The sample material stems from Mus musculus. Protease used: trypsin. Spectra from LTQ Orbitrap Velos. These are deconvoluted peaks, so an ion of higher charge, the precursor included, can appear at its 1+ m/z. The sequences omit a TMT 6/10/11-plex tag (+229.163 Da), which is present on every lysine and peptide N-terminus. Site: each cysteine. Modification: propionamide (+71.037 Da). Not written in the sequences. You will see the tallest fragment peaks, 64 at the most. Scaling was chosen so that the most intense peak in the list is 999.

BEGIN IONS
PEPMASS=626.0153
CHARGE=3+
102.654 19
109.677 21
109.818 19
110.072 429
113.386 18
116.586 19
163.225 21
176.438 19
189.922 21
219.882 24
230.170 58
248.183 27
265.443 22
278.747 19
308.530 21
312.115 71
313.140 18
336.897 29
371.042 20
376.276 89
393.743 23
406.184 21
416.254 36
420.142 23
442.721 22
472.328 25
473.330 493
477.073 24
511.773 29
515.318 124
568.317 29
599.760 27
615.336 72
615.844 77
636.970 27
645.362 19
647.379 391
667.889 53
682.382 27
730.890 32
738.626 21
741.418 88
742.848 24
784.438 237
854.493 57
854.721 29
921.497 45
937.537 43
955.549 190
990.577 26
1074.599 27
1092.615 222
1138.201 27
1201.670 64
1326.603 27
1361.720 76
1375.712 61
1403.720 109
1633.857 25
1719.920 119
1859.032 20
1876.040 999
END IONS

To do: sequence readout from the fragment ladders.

The 3+ precursor at m/z 626.0153 corresponds to a neutral mass of 1875.024 Da.

y ladder, read from the C-terminal end, beginning with water plus a proton (19.018):
y1 376.276: +357.258 = K(+229.16)
y2 473.330: +97.054 = P
y3 647.379: +174.049 = C(+71.04)
y4 784.438: +137.059 = H
y5 921.497: +137.059 = H
y? 1361.720: +440.223 = unidentified residues
From the end of the y ladder to the whole peptide (MH+): 514.31 = a gap that could be E + R, or V + W, after taking off the terminal +229.16

From the N-terminus, the b series, with one proton (1.007) as its origin:
b1 416.254: +415.247 = W with the terminal +229.16
b2 515.318: +99.064 = V
b4 741.418: +226.100 = a gap that could be E + P
b5 854.493: +113.075 = L/I
b6 955.549: +101.056 = T
b7 1092.615: +137.066 = H
b9 1403.720: +311.105 = a gap that could be C(+71.04) + H
Beyond the last b ion, up to the whole peptide (MH+, less water): 454.30 = a gap that could be K(+229.16) + P

Reading, N- to C-terminus: WV(226.100 Da)LTHHCPK (unresolved stretches are given as masses). Any L could be I.

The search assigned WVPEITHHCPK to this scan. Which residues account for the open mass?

PE weighs 226.095, for the gap of 226.100.
Its calculated mass is 1875.023 Da, and the precursor gives 1875.024.

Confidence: 99%
Explained peaks: 376.276 is y1, 473.330 is y2, 647.379 is y3, 784.438 is y4, 921.497 is y5, 511.773 is y6++, 568.317 is y7++, 1361.720 is y9, 730.890 is y10++, 416.254 is b1, 515.318 is b2, 741.418 is b4, 854.493 is b5, 955.549 is b6, 1092.615 is b7, 615.336 is b8++, 1403.720 is b9, 937.537 is b6-H2O, 1074.599 is b7-H2O, 1375.712 is a9, 1876.040 is precursor, 312.115 is internal-HC, 110.072 is imm(H), 230.170 is whole tag